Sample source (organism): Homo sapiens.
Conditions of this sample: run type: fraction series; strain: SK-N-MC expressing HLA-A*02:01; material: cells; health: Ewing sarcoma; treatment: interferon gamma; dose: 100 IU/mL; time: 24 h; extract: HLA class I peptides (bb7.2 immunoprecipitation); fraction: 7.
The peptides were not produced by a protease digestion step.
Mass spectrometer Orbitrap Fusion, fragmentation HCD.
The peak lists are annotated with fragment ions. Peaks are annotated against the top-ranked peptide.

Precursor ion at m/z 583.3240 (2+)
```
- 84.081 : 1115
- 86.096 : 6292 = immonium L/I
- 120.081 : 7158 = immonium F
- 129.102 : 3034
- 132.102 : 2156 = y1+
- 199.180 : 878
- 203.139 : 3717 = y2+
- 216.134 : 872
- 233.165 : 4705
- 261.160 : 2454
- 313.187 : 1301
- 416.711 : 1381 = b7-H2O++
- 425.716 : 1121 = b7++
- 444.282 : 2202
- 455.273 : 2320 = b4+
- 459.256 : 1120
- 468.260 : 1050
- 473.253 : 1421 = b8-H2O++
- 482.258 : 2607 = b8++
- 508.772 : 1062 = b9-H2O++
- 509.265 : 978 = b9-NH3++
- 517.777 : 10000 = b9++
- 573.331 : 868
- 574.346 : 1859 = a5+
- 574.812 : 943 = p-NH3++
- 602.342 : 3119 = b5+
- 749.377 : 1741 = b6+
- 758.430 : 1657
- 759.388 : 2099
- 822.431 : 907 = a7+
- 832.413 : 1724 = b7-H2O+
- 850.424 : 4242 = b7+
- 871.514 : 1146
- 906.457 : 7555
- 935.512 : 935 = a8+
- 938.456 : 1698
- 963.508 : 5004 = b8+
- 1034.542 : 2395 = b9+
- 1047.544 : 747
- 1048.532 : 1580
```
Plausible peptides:
- RLGQFM(ox)TLAL (0.99)
Modified residues: oxidation on M6
Precursor mass error: +0.8 ppm
Backbone bonds with an ion: 6 of 9
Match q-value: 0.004
Taxon: Homo sapiens
Observed mass: 1164.633 Da
Order taken from the database: R1-Q4